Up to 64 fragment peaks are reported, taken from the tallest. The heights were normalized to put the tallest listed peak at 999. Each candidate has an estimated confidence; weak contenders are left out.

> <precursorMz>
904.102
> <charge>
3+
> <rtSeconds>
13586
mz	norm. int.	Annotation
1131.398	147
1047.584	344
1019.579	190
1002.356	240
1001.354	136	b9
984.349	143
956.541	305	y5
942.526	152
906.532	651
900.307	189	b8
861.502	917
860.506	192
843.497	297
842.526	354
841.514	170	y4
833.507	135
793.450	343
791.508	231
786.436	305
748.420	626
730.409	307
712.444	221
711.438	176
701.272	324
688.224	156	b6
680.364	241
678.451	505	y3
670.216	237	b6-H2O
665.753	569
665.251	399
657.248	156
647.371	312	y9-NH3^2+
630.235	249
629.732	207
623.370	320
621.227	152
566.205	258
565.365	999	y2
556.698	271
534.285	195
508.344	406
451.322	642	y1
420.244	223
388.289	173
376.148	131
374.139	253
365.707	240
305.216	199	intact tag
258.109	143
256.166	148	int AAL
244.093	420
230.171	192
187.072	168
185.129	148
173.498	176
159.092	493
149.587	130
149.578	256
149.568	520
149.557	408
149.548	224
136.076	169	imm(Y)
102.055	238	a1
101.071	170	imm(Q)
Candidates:
  EPAC[Carbamidomethyl]DDPDTEQAALAAVDYINK[TMTpro] [probable]
Elemental formula: C109[13C]7H181N27[15N]2O43S | Bond coverage: 8 of 21 | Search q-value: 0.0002 | Protein: Alpha-2-HS-glycoprotein (AHSG, P12763) | Residues the ladder does not order: E1-D6, P7-D8, E10-V17

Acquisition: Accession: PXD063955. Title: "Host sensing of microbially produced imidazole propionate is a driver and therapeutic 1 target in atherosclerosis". Source species: Mus musculus. Cells lysed in 2% SDS/TCEP buffer with protease and phosphatase inhibitors, boiled, clarified; protein digested and analysed by LC-MS/MS on an Orbitrap Fusion, likely isobaric-labelled multiplexes with peptide fractions. Protease: trypsin. The instrument was Orbitrap Fusion, and the fragmentation method was HCD.